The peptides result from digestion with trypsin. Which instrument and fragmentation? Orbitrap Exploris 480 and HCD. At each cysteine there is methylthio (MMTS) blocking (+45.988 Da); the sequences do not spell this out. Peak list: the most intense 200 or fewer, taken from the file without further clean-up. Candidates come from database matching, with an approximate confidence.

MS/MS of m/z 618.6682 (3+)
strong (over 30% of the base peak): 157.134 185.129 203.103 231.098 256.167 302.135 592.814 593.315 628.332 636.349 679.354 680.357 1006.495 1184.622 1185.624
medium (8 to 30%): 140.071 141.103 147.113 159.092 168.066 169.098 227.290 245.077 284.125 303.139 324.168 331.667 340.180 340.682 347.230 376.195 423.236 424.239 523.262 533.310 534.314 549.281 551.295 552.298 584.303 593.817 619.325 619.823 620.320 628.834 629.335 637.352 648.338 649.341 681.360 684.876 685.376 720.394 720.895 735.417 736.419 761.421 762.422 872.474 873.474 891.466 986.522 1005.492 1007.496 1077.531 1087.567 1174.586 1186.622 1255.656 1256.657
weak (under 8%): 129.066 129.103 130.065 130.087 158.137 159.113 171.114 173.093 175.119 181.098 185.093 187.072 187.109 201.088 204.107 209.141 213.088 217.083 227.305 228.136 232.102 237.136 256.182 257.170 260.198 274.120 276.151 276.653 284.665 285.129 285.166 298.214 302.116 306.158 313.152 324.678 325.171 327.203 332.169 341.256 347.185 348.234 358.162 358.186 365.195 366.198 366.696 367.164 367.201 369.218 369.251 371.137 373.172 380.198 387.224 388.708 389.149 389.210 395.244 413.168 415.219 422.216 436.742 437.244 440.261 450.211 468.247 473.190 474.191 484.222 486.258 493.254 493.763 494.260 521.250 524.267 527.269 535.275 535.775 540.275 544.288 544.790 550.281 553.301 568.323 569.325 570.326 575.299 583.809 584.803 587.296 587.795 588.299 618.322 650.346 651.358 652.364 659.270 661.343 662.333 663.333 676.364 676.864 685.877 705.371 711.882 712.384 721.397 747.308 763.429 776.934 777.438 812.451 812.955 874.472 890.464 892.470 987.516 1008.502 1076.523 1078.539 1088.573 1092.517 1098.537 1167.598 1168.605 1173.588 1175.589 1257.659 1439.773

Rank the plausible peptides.
TEAIALAPTNHVLFSNR (prob. 99%)

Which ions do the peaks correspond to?
175.119 = y1 +R | 376.195 = y3 +SN | 523.262 = y4 +F | 636.349 = y5 +L | 735.417 = y6 +V | 872.474 = y7 +H | 436.742 = y7^2 | 986.522 = y8 +N | 493.763 = y8^2 | 1087.567 = y9 +T | 544.288 = y9^2 | 1184.622 = y10 +P | 592.814 = y10^2 | 1255.656 = y11 +A | 628.332 = y11^2 | 684.876 = y12^2 +L | 1439.773 = y13 +A | 720.394 = y13^2 | 776.934 = y14^2 +I | 812.451 = y15^2 +A | 231.098 = b2 +TE | 302.135 = b3 +A | 415.219 = b4 +I | 486.258 = b5 +A | 358.186 = y3-H2O | 535.775 = y9-NH3^2 | 1167.598 = y10-NH3 | 583.809 = y10-H2O^2 | 584.303 = y10-NH3^2 | 676.364 = y12-NH3^2 | 711.882 = y13-NH3^2 | 213.088 = b2-H2O | 284.125 = b3-H2O | 468.247 = b5-H2O | 551.295 = b11-H2O^2 | 203.103 = a2 | 387.224 = a4 | 141.103 = int AP-CO | 157.134 = int AI-CO | 169.098 = int AP | 173.093 = int EA-CO | 185.129 = int AI | 201.088 = int EA | 209.141 = int HV-CO | 237.136 = int HV | 256.167 = int AIA | 298.214 = int IAL | 313.152 = int PTN | 369.251 = int AIAL | 450.211 = int PTNH | 549.281 = int PTNHV | 158.137 = int AI-CO 13C | 204.107 = a2 13C | 232.102 = b2 13C | 257.170 = int AIA 13C | 285.129 = b3-H2O 13C | 303.139 = b3 13C | 437.244 = y7^2 13C | 524.267 = y4 13C | 544.790 = y9^2 13C | 550.281 = int PTNHV 13C | 584.803 = y10-NH3^2 13C | 593.315 = y10^2 13C | 593.817 = y10^2 13C2 | 628.834 = y11^2 13C | 629.335 = y11^2 13C2 | 637.352 = y5 13C | 676.864 = y12-NH3^2 13C | 685.376 = y12^2 13C | 685.877 = y12^2 13C2 | 712.384 = y13-NH3^2 13C | 720.895 = y13^2 13C | 721.397 = y13^2 13C2 | 736.419 = y6 13C | 777.438 = y14^2 13C | 812.955 = y15^2 13C | 873.474 = y7 13C | 874.472 = y7 13C2 | 1088.573 = y9 13C | 1168.605 = y10-NH3 13C | 1185.624 = y10 13C | 1186.622 = y10 13C2 | 1256.657 = y11 13C | 1257.659 = y11 13C2

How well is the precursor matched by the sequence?
Theoretical m/z = 618.6671, thus error = +1.7 ppm.